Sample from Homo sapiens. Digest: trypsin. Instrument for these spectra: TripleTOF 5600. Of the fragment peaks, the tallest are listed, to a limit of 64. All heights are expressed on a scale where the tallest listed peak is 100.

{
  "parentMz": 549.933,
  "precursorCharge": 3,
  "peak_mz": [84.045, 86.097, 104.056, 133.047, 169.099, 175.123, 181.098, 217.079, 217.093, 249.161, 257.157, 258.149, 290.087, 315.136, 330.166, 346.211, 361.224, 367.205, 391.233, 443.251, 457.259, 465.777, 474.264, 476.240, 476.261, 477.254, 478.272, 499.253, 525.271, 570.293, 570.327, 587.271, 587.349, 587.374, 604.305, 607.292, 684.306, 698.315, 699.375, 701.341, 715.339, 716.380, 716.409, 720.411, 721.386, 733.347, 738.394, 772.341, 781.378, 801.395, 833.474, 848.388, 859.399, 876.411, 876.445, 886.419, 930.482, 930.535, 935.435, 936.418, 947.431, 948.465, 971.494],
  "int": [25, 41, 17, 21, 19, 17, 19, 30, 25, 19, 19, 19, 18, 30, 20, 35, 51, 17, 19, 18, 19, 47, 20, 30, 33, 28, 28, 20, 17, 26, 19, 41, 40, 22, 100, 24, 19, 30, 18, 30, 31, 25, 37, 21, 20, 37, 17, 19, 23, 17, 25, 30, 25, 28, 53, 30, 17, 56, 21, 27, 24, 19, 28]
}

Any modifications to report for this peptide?
Yes, record carbamidomethylation on C9.

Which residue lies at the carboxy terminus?
Lysine, i.e. K.

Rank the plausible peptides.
{"GQELAAMAC(+57.02)ELQAQK": "99%"}

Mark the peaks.
84.045: imm. E-18
86.097: imm. L/I
104.056: imm. M
258.149: y2-17
315.136: b3
346.211: y3
474.264: y4
499.253: b5
570.293: b6
570.327: y5-17
587.349: y5
684.306: b7-17
699.375: y6-17
701.341: b7
716.380: y6
859.399: y7-17
876.411: y7

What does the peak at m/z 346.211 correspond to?
At m/z 346.211: y3, corresponding to the last 3 residues (AQK), charge 1+.

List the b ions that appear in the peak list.
b3, b5, b6 and b7.